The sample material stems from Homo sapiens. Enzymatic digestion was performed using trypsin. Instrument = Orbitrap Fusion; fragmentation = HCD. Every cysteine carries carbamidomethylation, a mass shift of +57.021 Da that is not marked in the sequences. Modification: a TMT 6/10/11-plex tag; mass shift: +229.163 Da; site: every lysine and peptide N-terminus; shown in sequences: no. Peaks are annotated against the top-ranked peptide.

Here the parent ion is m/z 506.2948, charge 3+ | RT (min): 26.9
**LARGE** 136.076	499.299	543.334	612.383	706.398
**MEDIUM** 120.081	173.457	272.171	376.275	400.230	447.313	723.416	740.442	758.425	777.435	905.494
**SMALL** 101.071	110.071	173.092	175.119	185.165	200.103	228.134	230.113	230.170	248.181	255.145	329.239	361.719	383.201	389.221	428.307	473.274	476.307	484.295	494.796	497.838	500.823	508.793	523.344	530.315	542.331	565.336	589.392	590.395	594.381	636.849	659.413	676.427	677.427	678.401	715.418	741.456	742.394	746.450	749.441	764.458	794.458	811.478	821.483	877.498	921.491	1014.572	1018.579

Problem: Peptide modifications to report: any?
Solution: Nope.

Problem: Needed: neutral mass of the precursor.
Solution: M = (m/z − 1.00728) × 3 = 1515.863 Da.

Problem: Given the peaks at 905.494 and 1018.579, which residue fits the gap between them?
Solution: Here the gap is 113.085, a match for leucine or isoleucine (L/I) with its residue mass of 113.084.

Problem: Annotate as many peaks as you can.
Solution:
mz,ion
101.071,Imm-Q
136.076,Imm-Y
175.119,y1
200.103,internal AQ
228.134,internal VQ
230.170,tag ion
255.145,y2-NH3
272.171,y2
329.239,b1
383.201,y3-NH3
400.230,y3
428.307,b2
499.299,y4
543.334,b3
612.383,y5
678.401,a4
706.398,b4
723.416,y6-NH3
740.442,y6
749.441,a5
777.435,b5
794.458,y7-NH3
811.478,y7
877.498,a6
905.494,b6
1018.579,b7

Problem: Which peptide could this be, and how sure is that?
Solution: {"VVDYAQLVQPR": "99%"}

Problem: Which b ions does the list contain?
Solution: b1, b2, b3, b4, b5, b6 and b7.

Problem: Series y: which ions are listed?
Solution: y1, y2, y3, y4, y5, y6 and y7.